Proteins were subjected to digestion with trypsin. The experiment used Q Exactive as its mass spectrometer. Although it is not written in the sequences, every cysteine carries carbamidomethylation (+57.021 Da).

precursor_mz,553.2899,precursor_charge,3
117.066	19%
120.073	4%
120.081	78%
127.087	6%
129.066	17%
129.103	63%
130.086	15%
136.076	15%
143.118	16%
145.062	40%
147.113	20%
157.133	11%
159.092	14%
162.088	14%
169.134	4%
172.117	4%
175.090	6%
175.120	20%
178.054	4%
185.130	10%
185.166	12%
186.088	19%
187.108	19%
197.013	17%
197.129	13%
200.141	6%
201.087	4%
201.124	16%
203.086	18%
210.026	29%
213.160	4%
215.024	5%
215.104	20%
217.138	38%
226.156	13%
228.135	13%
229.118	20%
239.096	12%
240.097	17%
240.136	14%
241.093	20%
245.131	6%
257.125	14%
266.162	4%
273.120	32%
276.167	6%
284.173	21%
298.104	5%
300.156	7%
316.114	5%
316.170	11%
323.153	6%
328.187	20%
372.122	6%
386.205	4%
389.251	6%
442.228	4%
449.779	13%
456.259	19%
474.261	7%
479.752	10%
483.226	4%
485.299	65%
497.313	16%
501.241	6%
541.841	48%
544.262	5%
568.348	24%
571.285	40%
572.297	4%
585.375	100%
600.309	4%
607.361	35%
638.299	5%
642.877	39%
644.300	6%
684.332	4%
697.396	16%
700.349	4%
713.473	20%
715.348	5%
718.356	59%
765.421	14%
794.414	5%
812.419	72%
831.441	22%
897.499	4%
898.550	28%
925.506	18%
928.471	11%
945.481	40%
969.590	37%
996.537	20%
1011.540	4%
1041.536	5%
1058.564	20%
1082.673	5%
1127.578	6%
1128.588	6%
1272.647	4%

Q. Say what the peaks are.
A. 147.11 y1, 284.17 y2, 456.26 y4, 571.29 y5, 718.36 y6, 831.44 y7, 945.48 y8, 1058.56 y9, 145.06 b2, 273.12 b3, 386.21 b4, 129.10 y1-H2O, 130.09 y1-NH3, 266.16 y2-H2O, 700.35 y6-H2O, 1041.54 y9-NH3, 483.23 b5-H2O, 117.07 a2, 328.19 internal IDV, 442.23 internal DVLN, 120.08 immonium F

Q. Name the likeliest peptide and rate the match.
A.
#1 SGQIDVLNLFDTAHK (confident)
Apparently also in the isolation window: KPTVAAEDLAMIAGQKPVITR/4 at m/z 553.06, with 175.12 y1, 226.16 b2, 276.17 y2, 389.25 y3, 497.31 b5, 568.35 b6, 585.38 y5, 713.47 y6, 812.42 b8, 898.55 y8, 925.51 b9, 969.59 y9, 996.54 b10, 1082.67 y10, 1127.58 b11